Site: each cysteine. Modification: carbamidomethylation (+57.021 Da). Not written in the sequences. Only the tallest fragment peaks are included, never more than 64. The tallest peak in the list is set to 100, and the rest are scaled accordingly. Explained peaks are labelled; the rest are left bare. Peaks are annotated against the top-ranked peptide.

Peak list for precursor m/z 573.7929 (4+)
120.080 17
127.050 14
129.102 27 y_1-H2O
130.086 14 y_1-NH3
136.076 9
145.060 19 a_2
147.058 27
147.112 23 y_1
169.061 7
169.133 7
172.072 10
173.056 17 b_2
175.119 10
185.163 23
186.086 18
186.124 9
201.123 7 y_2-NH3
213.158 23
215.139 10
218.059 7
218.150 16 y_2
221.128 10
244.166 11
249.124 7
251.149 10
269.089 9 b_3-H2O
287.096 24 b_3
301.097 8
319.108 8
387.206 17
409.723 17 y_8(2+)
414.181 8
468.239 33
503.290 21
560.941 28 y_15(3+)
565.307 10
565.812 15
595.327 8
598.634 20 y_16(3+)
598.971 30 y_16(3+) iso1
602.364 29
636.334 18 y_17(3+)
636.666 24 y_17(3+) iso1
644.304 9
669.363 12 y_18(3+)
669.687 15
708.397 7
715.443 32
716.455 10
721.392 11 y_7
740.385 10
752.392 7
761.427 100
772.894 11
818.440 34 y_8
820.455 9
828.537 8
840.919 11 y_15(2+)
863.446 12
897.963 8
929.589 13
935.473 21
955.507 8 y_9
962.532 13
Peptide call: DGNVLLHEM[Oxidation]AIQHPTASMIAK, almost certain, 99%
Modified residues: oxidation on M9 | Calculated monoisotopic mass: 2291.1402 Da | Matched intensity: 35% | Measured neutral mass: 2291.142 Da | Order not fixed by the main ion series: D1-G2, H7-Q12, T15-I19

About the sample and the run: The sample analysed here came from Caenorhabditis elegans. Sample conditions: material: embryos; treatment: heat stress (26 °C); extract: GFP-Trap immunoprecipitation. The proteins had been digested by trypsin. Instrument: Orbitrap Exploris 480, HCD.